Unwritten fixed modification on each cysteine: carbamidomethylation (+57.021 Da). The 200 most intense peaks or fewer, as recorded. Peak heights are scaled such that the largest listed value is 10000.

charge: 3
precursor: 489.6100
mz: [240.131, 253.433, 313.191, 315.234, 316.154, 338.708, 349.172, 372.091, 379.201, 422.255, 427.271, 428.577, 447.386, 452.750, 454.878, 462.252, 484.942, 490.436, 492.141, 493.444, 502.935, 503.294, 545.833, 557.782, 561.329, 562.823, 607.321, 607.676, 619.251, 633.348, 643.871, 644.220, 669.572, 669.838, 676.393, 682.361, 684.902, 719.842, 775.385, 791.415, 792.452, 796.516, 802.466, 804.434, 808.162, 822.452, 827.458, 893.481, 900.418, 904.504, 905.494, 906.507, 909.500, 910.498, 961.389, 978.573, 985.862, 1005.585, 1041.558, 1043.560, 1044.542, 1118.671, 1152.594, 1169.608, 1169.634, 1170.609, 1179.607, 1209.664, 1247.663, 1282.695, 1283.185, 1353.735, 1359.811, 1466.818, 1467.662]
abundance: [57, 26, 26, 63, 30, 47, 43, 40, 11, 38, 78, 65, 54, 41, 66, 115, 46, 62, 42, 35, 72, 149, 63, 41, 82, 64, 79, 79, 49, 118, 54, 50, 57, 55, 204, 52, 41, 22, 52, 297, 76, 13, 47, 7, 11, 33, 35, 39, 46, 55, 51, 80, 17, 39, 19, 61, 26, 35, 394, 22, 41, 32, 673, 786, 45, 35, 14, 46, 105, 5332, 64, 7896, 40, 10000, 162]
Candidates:
#1 IAIQHLDK[hydroxyisobutyryl]ISDK: 90%
Modified residues: hydroxyisobutyrylation on K8
Elemental formula: C65H111N17O21
Calculated monoisotopic mass: 1465.8140 Da
Error: -4.0 ppm
Backbone bonds with an ion: 9 of 11
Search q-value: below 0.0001
Source protein: T-complex protein 1 subunit epsilon (Cct5, P80316)
Species: Mus musculus
Precursor neutral mass: 1465.808 Da
Order not shown by the fragments: S10-K12
Peak identities:
mz,ion
338.71,b6²⁺
349.17,y3
452.75,y7²⁺
462.25,y4
503.29,b8²⁺
633.35,y10-NH3²⁺
676.39,y5
791.42,y6
904.50,y7
1005.59,b8
1041.56,y8
1118.67,b9
1152.59,y9-NH3
1169.61,y9
1170.61,y9 13C
1282.70,y10
1353.74,y11
1466.82,precursor

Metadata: organism=Mus musculus. Sample details: material: kidney. Proteolytic enzyme: trypsin. The peptides were measured on timsTOF Pro. The software merged each recognised isotope cluster into one peak at charge 1.